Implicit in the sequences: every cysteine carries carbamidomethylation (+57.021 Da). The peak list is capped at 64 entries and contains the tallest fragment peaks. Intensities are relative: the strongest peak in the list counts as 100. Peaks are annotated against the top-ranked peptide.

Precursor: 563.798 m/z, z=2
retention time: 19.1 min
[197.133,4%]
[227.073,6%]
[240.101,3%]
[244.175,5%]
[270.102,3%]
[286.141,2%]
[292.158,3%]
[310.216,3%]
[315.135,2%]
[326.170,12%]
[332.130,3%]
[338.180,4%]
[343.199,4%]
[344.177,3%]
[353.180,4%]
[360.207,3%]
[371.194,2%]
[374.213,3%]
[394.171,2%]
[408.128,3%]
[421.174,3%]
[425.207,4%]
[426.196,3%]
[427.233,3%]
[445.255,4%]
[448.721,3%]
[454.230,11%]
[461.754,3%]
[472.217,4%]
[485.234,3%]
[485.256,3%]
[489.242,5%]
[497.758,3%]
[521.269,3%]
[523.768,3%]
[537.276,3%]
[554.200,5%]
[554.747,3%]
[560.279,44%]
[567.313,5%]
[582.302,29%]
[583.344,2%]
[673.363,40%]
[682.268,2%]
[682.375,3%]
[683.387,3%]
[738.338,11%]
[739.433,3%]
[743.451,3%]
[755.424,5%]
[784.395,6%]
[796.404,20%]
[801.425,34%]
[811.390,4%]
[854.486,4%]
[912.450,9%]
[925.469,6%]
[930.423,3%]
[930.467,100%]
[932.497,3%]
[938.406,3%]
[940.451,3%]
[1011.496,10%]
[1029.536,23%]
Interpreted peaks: 489.242 y4, 560.279 y5, 673.363 y6, 801.425 y7, 930.467 y8, 1029.536 y9, 326.170 b3, 454.230 b4, 567.313 b5, 472.217 y4-17, 784.395 y7-17, 912.450 y8-18, 353.180 internal-EQI-18, 371.194 internal-EQI
Putative IDs:
- PVEQIAENAR, 0.99
Calculated monoisotopic mass: 1125.5778 Da | Cleavages seen: 6 of 9 | Precursor neutral mass: 1125.581 Da | Peptide ends: one end was not made by the enzyme | Order not fixed by the main ion series: E7-R10

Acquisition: The protease used was trypsin. Acquired on timsTOF Pro.